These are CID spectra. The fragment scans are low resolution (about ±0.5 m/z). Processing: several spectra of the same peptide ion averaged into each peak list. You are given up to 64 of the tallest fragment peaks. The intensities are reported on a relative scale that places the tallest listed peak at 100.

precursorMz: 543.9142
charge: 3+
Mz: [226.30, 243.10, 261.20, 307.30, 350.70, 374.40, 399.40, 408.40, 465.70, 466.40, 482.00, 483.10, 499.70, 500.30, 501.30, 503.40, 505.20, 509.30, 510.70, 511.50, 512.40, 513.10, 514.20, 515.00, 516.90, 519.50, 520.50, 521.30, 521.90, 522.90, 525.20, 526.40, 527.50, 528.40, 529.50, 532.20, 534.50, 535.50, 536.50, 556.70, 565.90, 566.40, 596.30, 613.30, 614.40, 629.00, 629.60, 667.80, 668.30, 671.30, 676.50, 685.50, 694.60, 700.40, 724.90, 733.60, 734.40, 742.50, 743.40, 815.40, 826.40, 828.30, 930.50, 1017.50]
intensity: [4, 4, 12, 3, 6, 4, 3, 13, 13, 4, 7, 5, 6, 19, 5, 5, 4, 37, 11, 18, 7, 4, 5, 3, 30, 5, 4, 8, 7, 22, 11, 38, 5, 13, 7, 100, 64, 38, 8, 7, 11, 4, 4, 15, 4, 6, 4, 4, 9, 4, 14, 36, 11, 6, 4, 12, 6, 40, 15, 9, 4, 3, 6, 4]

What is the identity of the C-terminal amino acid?
Lysine, written K.

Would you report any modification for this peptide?
Yes, the peptide bears oxidation on M8, oxidation on M9 and oxidation on M10.

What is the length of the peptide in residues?
Residue count: 13.

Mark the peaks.
261.20 [y2]; 374.40 [y3]; 521.30 [y4]; 668.30 [y5]; 930.50 [y7]; 465.70 [y7++]; 1017.50 [y8]; 509.30 [y8++]; 565.90 [y9++]; 694.60 [y11++]; 500.30 [b4]; 613.30 [b5]; 700.40 [b6]; 350.70 [b6++]; 685.50 [b11++]; 742.50 [b12++]; 596.30 [b5-NH3]; 676.50 [b11-H2O++]; 733.60 [b12-H2O++]; 408.40 [y6++ or b7++]; 815.40 [y6 or b7]; 501.30 [b4 M+1]; 614.40 [b5 M+1]

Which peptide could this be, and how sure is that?
NKEQLSDM(ox)M(ox)M(ox)INK
ID confidence: 99%
Competing matches: n/a

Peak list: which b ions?
b4, b5, b6, b11 and b12.

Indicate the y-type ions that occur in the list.
y2, y3, y4, y5, y7, y8, y9 and y11.

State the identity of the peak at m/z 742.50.
The peak at m/z 742.50 belongs to b12++, i.e. the first 12 residues (NKEQLSDMMMIN), charge 2+.